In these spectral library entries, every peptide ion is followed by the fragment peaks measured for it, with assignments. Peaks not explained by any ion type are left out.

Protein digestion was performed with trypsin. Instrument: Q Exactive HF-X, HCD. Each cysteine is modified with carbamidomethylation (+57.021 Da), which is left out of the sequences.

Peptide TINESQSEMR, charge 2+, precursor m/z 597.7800
187.147 100 [a2+] / 980.425 65 [y8+] / 737.338 33 [y6+] / 215.142 19 [b2+]
866.377 12 [y7+] / 522.242 10 [y4+] / 175.122 9 [y1+]
Confidence: 90%

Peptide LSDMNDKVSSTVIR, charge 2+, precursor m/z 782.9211
662.393 100 [y6+] / 761.466 70 [y7+] / 625.343 63 [y11++] / 316.154 47 [b3+]
774.408 45 [precursor-NH3++] / 682.855 43 [y12++] / 773.908 40 [precursor-H2O++] / 175.122 39 [y1+]
889.555 39 [y8+] / 1118.622 38 [y10+] / 201.127 31 [b2+] / 173.131 27 [a2+]
Confidence: 90%

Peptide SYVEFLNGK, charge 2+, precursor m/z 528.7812
223.111 100 [a2+] / 120.083 50 [imm(F)] / 251.106 33 [b2+] / 806.451 28 [y7+]
707.383 23 [y6+] / 578.338 18 [y5+] / 318.182 16 [y3+] / 136.078 11 [imm(Y)]
204.137 11 [y2+] / 229.121 9 [internal VE] / 201.126 9 [internal VE-CO] / 431.268 8 [y4+]
129.104 8 [y1-H2O+] / 147.115 7 [y1+] / 301.155 6 [y3-NH3+] / 689.370 5 [y6-H2O+]
376.192 5 [internal VEF] / 350.176 4 [b3+] / 186.126 4 [y2-H2O+]
Confidence: 99%

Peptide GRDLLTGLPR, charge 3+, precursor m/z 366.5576
272.175 100 [y2+] / 543.333 85 [y5+] / 442.285 67 [y4+] / 329.161 55 [b3+]
555.333 45 [b5+] / 360.554 41 [precursor-H2O+++] / 442.243 40 [b4+] / 255.148 37 [y2-NH3+]
527.338 26 [a5+] / 175.122 25 [y1+] / 414.251 22 [a4+] / 385.262 19 [y3+]
695.393 14 [b7-H2O+] / 348.200 13 [b7-H2O++] / 713.406 11 [b7+] / 136.591 7 [y2++]
525.326 6 [y5-H2O+]
Confidence: 99%

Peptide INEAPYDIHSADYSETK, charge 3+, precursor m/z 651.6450
763.355 100 [y13++] / 129.104 85 [y1-H2O+] / 228.138 47 [b2+] / 147.115 42 [y1+]
900.407 35 [y8+] / 376.156 35 [internal PYD] / 248.164 30 [y2+] / 798.874 30 [y14++]
1037.468 30 [y9+] / 357.182 26 [b3+] / 315.133 20 [internal NEA] / 863.400 19 [y15++]
340.156 19 [b3-NH3+] / 211.111 18 [b2-NH3+] / 627.305 18 [y5+] / 130.088 16 [y1-NH3+]
200.142 13 [a2+] / 519.241 13 [y9++]
Confidence: 99%